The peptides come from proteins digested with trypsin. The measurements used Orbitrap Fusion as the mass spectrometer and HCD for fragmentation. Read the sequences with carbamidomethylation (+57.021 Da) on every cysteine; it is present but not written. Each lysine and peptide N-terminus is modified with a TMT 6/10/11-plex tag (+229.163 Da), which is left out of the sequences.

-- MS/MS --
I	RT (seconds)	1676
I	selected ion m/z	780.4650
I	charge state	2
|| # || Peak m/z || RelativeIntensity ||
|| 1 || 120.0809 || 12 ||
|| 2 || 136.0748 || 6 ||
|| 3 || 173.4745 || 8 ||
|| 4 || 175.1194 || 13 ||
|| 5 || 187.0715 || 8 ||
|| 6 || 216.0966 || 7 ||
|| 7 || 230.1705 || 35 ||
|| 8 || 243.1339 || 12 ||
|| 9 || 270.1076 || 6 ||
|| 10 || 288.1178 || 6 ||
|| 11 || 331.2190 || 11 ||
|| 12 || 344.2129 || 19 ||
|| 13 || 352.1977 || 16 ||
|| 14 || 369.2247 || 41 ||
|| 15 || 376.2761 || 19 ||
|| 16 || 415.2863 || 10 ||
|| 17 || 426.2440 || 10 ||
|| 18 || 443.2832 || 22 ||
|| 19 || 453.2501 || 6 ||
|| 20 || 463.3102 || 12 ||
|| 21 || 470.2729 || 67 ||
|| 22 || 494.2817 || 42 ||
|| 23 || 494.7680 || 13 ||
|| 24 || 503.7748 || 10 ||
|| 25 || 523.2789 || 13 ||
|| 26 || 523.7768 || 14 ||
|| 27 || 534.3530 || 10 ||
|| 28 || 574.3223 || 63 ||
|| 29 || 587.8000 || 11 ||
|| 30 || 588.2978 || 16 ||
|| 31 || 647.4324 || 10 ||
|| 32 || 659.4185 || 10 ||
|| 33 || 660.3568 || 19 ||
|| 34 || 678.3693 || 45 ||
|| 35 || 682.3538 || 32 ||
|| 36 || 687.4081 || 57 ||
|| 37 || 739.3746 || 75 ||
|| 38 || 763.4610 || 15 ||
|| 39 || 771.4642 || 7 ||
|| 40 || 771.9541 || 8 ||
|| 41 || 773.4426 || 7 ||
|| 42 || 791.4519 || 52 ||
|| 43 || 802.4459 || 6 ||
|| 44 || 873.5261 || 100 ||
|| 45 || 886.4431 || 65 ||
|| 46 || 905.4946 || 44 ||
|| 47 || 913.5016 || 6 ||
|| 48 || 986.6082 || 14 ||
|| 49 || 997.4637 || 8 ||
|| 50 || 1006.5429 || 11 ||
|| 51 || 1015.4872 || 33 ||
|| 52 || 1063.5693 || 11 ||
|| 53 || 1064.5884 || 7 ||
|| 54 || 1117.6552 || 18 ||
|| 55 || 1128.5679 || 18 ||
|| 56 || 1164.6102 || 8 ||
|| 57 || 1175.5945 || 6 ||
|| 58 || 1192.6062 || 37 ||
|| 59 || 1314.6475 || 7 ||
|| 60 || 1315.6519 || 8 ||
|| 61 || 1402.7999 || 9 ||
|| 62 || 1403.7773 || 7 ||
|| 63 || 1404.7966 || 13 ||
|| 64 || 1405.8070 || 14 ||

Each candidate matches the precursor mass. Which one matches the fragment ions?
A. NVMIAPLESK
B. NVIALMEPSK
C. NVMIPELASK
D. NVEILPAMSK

Select C (NVMIPELASK). Matched b and y ion counts: 9 for A, 5 for B, 12 for C and 5 for D.

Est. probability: 0.99
Fragment matches: intact tag (230.1705), b1 (344.2129), y1 (376.2761), a2 (415.2863), b2 (443.2832), y2 (463.3102), y3 (534.3530), b3 (574.3223), y4 (647.4324), b4 (687.4081), parent-H2O²⁺ (771.4642), parent-NH3²⁺ (771.9541), y6 (873.5261), b6 (913.5016), y7 (986.6082), y8 (1117.6552)